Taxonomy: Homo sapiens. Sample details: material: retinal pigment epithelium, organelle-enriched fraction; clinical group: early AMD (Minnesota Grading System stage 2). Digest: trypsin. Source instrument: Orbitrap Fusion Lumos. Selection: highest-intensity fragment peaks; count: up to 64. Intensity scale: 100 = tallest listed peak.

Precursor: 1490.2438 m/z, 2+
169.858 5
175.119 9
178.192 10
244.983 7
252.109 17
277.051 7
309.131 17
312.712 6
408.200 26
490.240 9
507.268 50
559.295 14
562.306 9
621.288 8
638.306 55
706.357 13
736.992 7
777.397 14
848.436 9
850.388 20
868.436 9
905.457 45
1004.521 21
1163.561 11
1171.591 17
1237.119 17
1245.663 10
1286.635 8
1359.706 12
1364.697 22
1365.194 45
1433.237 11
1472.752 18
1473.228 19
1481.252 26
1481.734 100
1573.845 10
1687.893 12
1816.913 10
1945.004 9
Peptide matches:
  NHGVVMPDANKENTLNQLVGAAFGAAGQR [firm, 99%]
Modifications: none | Formula: C126H203N41O41S | Monoisotopic mass: 2978.4781 Da | Error: -1.7 ppm | Share of listed intensity explained: 87% | Cleavages seen: 20 of 28 | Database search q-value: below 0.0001 | Protein match: Methylmalonate-semialdehyde/malonate-semialdehyde dehydrogenase [acylating], mitochondrial (ALDH6A1, Q02252) | Location: 288-316 | Neutral mass: 2978.473 Da | Order not shown by the fragments: P7-D8, A9-N10, T14-L15, Q17-L18, G24-Q28
Peaks accounted for:
mz,ion
175.119,y1
252.109,b2
309.131,b3
408.200,b4
490.240,b5-NH3
507.268,b5
559.295,y6
621.288,b6-NH3
638.306,b6
706.357,y7
777.397,y8
848.436,y9
850.388,b8
905.457,y10
1004.521,y11
1163.561,b11
1171.591,y23++
1237.119,y24++
1245.663,y13
1286.635,y25++
1359.706,y14
1364.697,y27++
1365.194,y27++ isotope
1433.237,y28++
1481.252,parent-H2O++
1481.734,parent-NH3++
1573.845,y16
1687.893,y17
1816.913,y18
1945.004,y19